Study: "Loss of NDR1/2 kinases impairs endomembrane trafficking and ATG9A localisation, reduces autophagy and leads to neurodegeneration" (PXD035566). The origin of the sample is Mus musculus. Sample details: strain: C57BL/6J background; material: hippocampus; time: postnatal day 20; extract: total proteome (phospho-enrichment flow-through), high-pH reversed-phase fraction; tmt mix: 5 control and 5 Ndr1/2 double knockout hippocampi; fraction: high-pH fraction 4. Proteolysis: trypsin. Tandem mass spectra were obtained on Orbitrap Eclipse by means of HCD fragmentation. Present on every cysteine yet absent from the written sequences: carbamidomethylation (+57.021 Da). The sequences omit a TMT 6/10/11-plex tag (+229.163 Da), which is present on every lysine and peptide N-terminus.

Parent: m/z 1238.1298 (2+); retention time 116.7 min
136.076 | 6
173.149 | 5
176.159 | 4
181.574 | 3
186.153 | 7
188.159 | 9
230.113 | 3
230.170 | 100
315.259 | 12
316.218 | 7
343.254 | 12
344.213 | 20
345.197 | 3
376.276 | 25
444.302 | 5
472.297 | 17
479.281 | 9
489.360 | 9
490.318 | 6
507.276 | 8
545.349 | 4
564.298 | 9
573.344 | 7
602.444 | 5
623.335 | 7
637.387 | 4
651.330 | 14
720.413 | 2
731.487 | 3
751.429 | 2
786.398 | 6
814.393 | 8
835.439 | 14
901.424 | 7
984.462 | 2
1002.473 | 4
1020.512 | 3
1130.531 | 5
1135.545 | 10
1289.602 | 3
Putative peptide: LETFDANDLYQGQNFNK
P(correct): 99%
PTMs: only the fixed ones
Molecular formula: C105[13C]8H169N25[15N]2O35
Theoretical neutral mass: 2474.2483 Da
Protein: Rho guanine nucleotide exchange factor 7 (Arhgef7, Q9ES28)
Species: Mus musculus
Neutral mass: 2474.245 Da
Fragment ions:
136.076 | 6 Y immonium
173.149 | 5 n/a
176.159 | 4 n/a
181.574 | 3 n/a
186.153 | 7 n/a
188.159 | 9 n/a
230.113 | 3 n/a
230.170 | 100 whole tag
315.259 | 12 a1
316.218 | 7 n/a
343.254 | 12 b1
344.213 | 20 n/a
345.197 | 3 n/a
376.276 | 25 y1
444.302 | 5 a2
472.297 | 17 b2
479.281 | 9 n/a
489.360 | 9 n/a
490.318 | 6 y2
507.276 | 8 n/a
545.349 | 4 a3
564.298 | 9 n/a
573.344 | 7 b3
602.444 | 5 n/a
623.335 | 7 n/a
637.387 | 4 y3
651.330 | 14 n/a
720.413 | 2 b4
731.487 | 3 n/a
751.429 | 2 y4
786.398 | 6 n/a
814.393 | 8 n/a
835.439 | 14 b5
901.424 | 7 n/a
984.462 | 2 n/a
1002.473 | 4 n/a
1020.512 | 3 b7
1130.531 | 5 n/a
1135.545 | 10 b8
1289.602 | 3 n/a